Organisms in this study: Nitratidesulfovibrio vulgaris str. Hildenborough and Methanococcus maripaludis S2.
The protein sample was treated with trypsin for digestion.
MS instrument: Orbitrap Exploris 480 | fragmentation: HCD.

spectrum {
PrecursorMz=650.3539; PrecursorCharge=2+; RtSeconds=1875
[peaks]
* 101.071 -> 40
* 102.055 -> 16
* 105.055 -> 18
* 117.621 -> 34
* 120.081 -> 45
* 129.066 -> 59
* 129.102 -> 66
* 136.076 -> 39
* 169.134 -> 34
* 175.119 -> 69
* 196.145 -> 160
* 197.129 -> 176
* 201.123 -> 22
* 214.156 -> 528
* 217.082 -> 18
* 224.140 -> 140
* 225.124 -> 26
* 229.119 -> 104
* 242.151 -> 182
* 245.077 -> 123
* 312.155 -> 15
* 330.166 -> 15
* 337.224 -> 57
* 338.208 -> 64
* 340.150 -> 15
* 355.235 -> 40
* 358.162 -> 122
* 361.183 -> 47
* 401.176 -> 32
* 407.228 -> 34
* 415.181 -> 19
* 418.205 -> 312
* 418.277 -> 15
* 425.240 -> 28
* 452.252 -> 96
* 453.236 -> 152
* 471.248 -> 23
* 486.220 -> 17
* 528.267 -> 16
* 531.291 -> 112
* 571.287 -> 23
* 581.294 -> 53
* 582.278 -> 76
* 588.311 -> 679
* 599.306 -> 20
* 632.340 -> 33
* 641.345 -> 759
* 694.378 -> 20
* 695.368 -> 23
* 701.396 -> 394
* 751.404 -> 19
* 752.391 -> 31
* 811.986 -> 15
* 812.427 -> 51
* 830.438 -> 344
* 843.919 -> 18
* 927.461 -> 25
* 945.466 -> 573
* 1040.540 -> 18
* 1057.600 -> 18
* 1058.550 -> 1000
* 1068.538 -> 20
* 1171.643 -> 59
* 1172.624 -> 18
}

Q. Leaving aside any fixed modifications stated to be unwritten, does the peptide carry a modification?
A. No, none to report.

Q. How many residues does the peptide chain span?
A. A total of 12 residues.

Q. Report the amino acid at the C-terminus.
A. Arginine, written R.

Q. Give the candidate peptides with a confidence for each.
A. QILDELGIGGER
Posterior probability: 0.99

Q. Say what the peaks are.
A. 101.071 is a1 | 102.055 is imm(E) | 175.119 is y1 | 201.123 is int LD-CO | 214.156 is a2 | 217.082 is int DE-CO | 224.140 is b2-H2O | 225.124 is b2-NH3 | 229.119 is int LD | 242.151 is b2 | 245.077 is int DE | 337.224 is b3-H2O | 338.208 is b3-NH3 | 340.150 is int LDE-H2O | 355.235 is b3 | 358.162 is int LDE | 361.183 is y3 | 401.176 is y4-NH3 | 415.181 is int DELG | 418.205 is y4 | 452.252 is b4-H2O | 453.236 is b4-NH3 | 471.248 is int ILDE | 531.291 is y5 | 571.287 is y6-NH3 | 581.294 is b5-H2O | 582.278 is b5-NH3 | 588.311 is y6 | 599.306 is b5 | 641.345 is parent-H2O^2+ | 694.378 is b6-H2O | 695.368 is b6-NH3 | 701.396 is y7 | 751.404 is b7-H2O | 752.391 is b7-NH3 | 812.427 is y8-H2O | 830.438 is y8 | 927.461 is y9-H2O | 945.466 is y9 | 1040.540 is y10-H2O | 1058.550 is y10 | 1171.643 is y11

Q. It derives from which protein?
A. F420-non-reducing hydrogenase vhu iron-sulfur subunit D (vhuD, Q6LWL3, Methanococcus maripaludis), residues 88 to 99.